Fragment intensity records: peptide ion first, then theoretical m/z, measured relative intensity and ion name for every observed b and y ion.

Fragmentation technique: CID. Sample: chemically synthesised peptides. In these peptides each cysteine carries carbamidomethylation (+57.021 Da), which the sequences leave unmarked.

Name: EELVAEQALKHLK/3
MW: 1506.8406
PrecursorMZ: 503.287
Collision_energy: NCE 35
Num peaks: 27
147.113 1 y(1)
199.132 2 y(3)++
259.092 5 b(2)
260.197 4 y(2)
263.179 2 y(4)++
319.721 2 y(5)++
355.240 19 y(6)++
372.177 4 b(3)
397.256 8 y(3)
419.269 29 y(7)++
471.245 3 b(4)
483.790 101 y(8)++
519.309 999 y(9)++
525.351 8 y(4)
542.282 1 b(5)
556.303 1 b(10)++
568.843 237 y(10)++
624.833 4 b(11)++
625.385 72 y(11)++
638.435 1 y(5)
671.325 1 b(6)
681.375 6 b(12)++
709.472 1 y(6)
799.383 1 b(7)
837.531 1 y(7)
966.573 1 y(8)
983.504 1 b(9)

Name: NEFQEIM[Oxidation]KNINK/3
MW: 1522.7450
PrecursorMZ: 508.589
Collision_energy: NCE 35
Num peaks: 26
147.113 3 y(1)
244.093 91 b(2)
261.156 11 y(2)
308.692 7 y(5)++
374.240 21 y(3)
382.210 13 y(6)++
391.161 33 b(3)
438.752 27 y(7)++
488.283 21 y(4)
503.273 8 y(8)++
519.220 4 b(4)
567.303 166 y(9)++
575.763 13 b(9)++
616.378 6 y(5)
632.306 23 b(10)++
640.837 999 y(10)++
648.262 11 b(5)
689.327 11 b(11)++
705.358 34 y(11)++
761.346 4 b(6)
763.413 3 y(6)
876.497 1 y(7)
908.382 2 b(7)
1005.540 1 y(8)
1133.598 1 y(9)
1150.520 1 b(9)

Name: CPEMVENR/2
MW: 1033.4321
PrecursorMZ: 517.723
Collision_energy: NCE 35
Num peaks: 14
175.119 61 y(1)
258.091 197 b(2)
259.140 34 y(4)++
289.162 858 y(2)
387.133 490 b(3)
389.182 32 y(6)++
418.204 999 y(3)
437.708 553 y(7)++
617.242 196 b(5)
648.313 658 y(5)
746.285 288 b(6)
777.356 654 y(6)
860.328 24 b(7)
874.409 108 y(7)

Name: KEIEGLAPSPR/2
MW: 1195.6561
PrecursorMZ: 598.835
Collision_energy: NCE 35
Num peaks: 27
175.119 9 y(1)
258.145 122 b(2)
264.150 3 y(5)++
272.172 40 y(2)
279.150 1 b(5)++
320.692 1 y(6)++
349.203 1 y(7)++
359.204 33 y(3)
371.211 146 b(7)++
371.229 146 b(3)
456.257 856 y(4)
463.253 3 b(9)++
470.267 8 y(9)++
500.271 160 b(4)
527.294 760 y(5)
534.788 8 y(10)++
557.293 50 b(5)
640.378 191 y(6)
670.377 258 b(6)
697.399 999 y(7)
741.414 382 b(7)
826.442 707 y(8)
838.467 21 b(8)
925.499 53 b(9)
939.526 840 y(9)
1022.552 14 b(10)
1068.568 661 y(10)

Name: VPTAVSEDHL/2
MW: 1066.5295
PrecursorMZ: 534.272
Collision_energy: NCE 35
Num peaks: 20
197.128 65 b(2)
269.161 37 y(2)
298.176 32 b(3)
350.169 20 y(6)++
369.213 120 b(4)
384.188 69 y(3)
436.211 42 y(8)++
468.282 326 b(5)
468.725 326 b(9)++
484.738 999 y(9)++
513.230 85 y(4)
555.314 25 b(6)
600.262 240 y(5)
684.356 56 b(7)
699.331 256 y(6)
770.368 120 y(7)
799.383 31 b(8)
871.416 280 y(8)
936.442 20 b(9)
968.468 49 y(9)

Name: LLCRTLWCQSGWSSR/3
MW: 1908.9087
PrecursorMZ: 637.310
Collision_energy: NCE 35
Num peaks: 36
227.175 56 b(2)
262.151 31 y(2)
268.135 14 y(4)++
272.157 23 b(4)++
340.162 15 y(6)++
349.183 156 y(3)
379.223 52 b(6)++
387.206 49 b(3)
404.191 30 y(7)++
472.263 203 b(7)++
484.206 249 y(8)++
535.262 124 y(4)
543.307 98 b(4)
552.278 273 b(8)++
577.246 284 y(9)++
592.284 417 y(5)
616.307 424 b(9)++
644.355 34 b(5)
659.823 140 b(10)++
679.316 381 y(6)
684.312 40 y(11)++
688.334 119 b(11)++
757.439 274 b(6)
762.362 127 y(12)++
781.374 184 b(12)++
807.374 249 y(7)
824.890 75 b(13)++
842.378 999 y(13)++
868.406 44 b(14)++
898.920 119 y(14)++
943.518 228 b(7)
967.405 165 y(8)
1103.549 39 b(8)
1153.484 41 y(9)
1231.607 5 b(9)
1266.568 5 y(10)

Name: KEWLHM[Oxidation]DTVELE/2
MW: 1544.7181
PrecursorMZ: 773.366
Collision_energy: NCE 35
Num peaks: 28
258.145 15 b(2)
261.145 33 y(2)
390.187 18 y(3)
421.205 1 b(6)++
444.224 15 b(3)
478.718 5 b(7)++
489.255 8 y(4)
495.216 11 y(8)++
529.242 27 b(8)++
557.308 57 b(4)
578.776 74 b(9)++
590.303 15 y(5)
643.298 461 b(10)++
694.367 79 b(5)
699.840 999 b(11)++
705.330 17 y(6)
709.319 15 y(11)++
841.403 33 b(6)
852.366 22 y(7)
956.429 58 b(7)
989.424 72 y(8)
1057.477 32 b(8)
1102.509 19 y(9)
1156.546 149 b(9)
1285.588 90 b(10)
1288.588 27 y(10)
1398.672 5 b(11)
1417.630 15 y(11)

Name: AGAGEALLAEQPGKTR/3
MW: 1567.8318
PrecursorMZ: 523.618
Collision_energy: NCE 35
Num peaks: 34
175.119 2 y(1)
200.103 40 b(3)
231.145 1 y(4)++
257.124 21 b(4)
276.167 5 y(2)
279.672 27 y(5)++
343.701 20 y(6)++
386.167 48 b(5)
404.262 5 y(3)
408.222 58 y(7)++
443.741 154 y(8)++
457.204 47 b(6)
461.283 15 y(4)
500.283 253 y(9)++
556.825 293 y(10)++
558.336 58 y(5)
570.288 47 b(7)
592.343 278 y(11)++
647.344 3 b(14)++
656.865 229 y(12)++
683.372 50 b(8)
685.375 999 y(13)++
686.394 148 y(6)
697.867 8 b(15)++
720.894 741 y(14)++
749.405 462 y(15)++
754.409 33 b(9)
815.437 1 y(7)
883.452 17 b(10)
886.474 3 y(8)
999.558 1 y(9)
1011.511 4 b(11)
1112.642 1 y(10)
1165.585 1 b(13)

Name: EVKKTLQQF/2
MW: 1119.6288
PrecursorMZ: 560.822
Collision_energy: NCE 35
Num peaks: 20
166.086 105 y(1)
229.118 27 b(2)
243.158 135 b(4)++
294.145 194 y(2)
350.224 66 b(6)++
357.213 73 b(3)
414.253 354 b(7)++
422.203 98 y(3)
478.282 999 b(8)++
485.308 68 b(4)
496.300 754 y(8)++
535.287 237 y(4)
586.356 15 b(5)
636.335 28 y(5)
699.440 39 b(6)
764.430 140 y(6)
827.499 316 b(7)
892.525 33 y(7)
955.557 122 b(8)
991.594 37 y(8)

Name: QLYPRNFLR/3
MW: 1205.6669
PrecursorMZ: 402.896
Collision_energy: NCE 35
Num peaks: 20
175.119 424 y(1)
218.139 7 y(3)++
242.150 76 b(2)
275.161 7 y(4)++
288.203 109 y(2)
353.211 218 y(5)++
401.738 35 y(6)++
405.213 1 b(3)
435.271 64 y(3)
460.243 7 b(7)++
483.269 999 y(7)++
502.266 9 b(4)
516.785 29 b(8)++
539.811 67 y(8)++
549.314 126 y(4)
658.367 3 b(5)
705.415 2 y(5)
772.410 1 b(6)
802.468 1 y(6)
919.478 1 b(7)

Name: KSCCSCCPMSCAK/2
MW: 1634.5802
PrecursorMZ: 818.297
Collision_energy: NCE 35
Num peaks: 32
347.157 31 y(6)++
376.165 31 b(3)
378.181 167 y(3)
392.133 8 b(6)++
465.213 300 y(4)
472.148 7 b(7)++
507.187 7 y(8)++
520.674 47 b(8)++
536.196 45 b(4)
586.195 4 b(9)++
596.253 84 y(5)
623.228 48 b(5)
629.711 16 b(10)++
630.719 94 y(10)++
693.306 999 y(6)
709.726 34 b(11)++
710.734 201 y(11)++
745.245 40 b(12)++
754.250 453 y(12)++
783.258 178 b(6)
853.336 476 y(7)
943.289 369 b(7)
1013.367 282 y(8)
1040.342 32 b(8)
1100.399 383 y(9)
1171.382 338 b(9)
1258.414 159 b(10)
1260.430 315 y(10)
1418.445 135 b(11)
1420.460 227 y(11)
1489.482 262 b(12)
1507.493 387 y(12)